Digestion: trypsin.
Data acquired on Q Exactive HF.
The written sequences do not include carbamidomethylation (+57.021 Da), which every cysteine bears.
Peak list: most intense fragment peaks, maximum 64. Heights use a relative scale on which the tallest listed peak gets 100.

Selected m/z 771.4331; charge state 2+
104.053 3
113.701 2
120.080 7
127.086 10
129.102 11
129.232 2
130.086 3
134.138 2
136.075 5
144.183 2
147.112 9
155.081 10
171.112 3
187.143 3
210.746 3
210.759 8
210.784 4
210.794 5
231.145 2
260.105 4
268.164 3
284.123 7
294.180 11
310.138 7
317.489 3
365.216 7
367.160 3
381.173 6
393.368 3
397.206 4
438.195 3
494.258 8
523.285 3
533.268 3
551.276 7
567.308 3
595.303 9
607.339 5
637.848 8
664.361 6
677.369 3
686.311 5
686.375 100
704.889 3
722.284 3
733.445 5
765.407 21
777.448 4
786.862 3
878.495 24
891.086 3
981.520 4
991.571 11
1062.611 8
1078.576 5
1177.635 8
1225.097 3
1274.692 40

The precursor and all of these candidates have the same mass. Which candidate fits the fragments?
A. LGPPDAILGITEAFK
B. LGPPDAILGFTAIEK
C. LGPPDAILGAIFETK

A; LGPPDAILGITEAFK. Matching b and y ions: 18 for A, 15 for B and 15 for C.

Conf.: 99%
Interpreted peaks: immonium F = 120.080; internal-GP-28 = 127.086; y(1)-18 = 129.102; y(1)-17 = 130.086; y(1) = 147.112; internal-GP = 155.081; b(2) = 171.112; b(3) = 268.164; internal-PDA = 284.123; y(2) = 294.180; internal-PPD = 310.138; b(4) = 365.216; internal-GPPD = 367.160; internal-PPDA = 381.173; internal-PDAI = 397.206; y(4) = 494.258; a(6) = 523.285; b(6)-18 = 533.268; b(6) = 551.276; internal-PDAILG = 567.308; y(5) = 595.303; internal-PPDAIL = 607.339; y(12)(2+) = 637.848; b(7) = 664.361; y(13)-18(2+) = 677.369; y(13)(2+) = 686.375; y(7) = 765.407; b(8) = 777.448; y(8) = 878.495; y(9) = 991.571; y(10) = 1062.611; b(12) = 1177.635; y(12) = 1274.692